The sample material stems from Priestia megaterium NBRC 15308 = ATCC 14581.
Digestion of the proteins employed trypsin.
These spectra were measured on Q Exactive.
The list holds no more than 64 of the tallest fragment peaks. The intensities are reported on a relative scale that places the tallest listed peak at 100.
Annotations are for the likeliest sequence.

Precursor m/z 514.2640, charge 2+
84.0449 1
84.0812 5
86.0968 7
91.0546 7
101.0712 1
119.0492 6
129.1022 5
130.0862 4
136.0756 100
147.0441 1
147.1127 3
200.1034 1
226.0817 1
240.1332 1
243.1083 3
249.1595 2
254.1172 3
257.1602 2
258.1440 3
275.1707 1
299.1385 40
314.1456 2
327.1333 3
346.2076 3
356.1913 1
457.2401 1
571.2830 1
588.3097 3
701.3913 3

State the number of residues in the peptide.
8 amino acid residues.

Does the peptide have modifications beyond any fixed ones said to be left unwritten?
No reportable modification.

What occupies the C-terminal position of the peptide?
Lysine (K)

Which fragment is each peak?
147.1127 y1, 275.1707 y2, 346.2076 y3, 588.3097 y5, 701.3913 y6, 327.1333 b2, 129.1022 y1-H2O, 130.0862 y1-NH3, 257.1602 y2-H2O, 258.1440 y2-NH3, 457.2401 y4-NH3, 571.2830 y5-NH3, 299.1385 a2, 200.1034 int(QA), 243.1083 int(NQ), 314.1456 int(NQA), 356.1913 int(INQ), 84.0449 immonium Q-NH3, 84.0812 immonium K-NH3, 86.0968 immonium L/I, 101.0712 immonium Q, 136.0756 immonium Y

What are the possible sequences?
YYINQAQK 0.99

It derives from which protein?
Cell shape-determining protein MreB (mreB, A0A0B6ALH1), residues 85 to 92.

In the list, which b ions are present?
b2.

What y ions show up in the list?
y1, y2, y3, y5 and y6.

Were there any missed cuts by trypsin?
No site was missed.